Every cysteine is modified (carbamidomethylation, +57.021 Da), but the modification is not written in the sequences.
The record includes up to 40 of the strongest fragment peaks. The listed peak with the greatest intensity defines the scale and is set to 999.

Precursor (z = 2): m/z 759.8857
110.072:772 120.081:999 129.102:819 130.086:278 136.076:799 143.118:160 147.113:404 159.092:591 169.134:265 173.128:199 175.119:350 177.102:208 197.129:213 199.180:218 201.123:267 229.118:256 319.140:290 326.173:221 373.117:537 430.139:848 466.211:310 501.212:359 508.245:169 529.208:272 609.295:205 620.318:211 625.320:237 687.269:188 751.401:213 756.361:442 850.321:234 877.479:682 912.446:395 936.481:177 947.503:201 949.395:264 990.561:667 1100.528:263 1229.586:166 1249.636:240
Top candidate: AN(-nh3)GM(ox)GVIGQDGLLFK
How sure: 0.40
Lower-ranked matches: none
Neutral mass: 1517.757 Da
Peak labels:
  120.081 imm F
  430.139 b5
  129.102 y1-H2O
  877.479 y8
  990.561 y9
  373.117 b4
  147.113 y1
  501.212 a6
  130.086 y1-NH3
  529.208 b6

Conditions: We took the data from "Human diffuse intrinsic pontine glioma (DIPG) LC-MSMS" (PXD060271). In terms of species, the sample is from Homo sapiens. Sample details: material: cells; extract: anti-Flag immunoprecipitation. Proteolysis was carried out with trypsin. Measured on Q Exactive HF (HCD).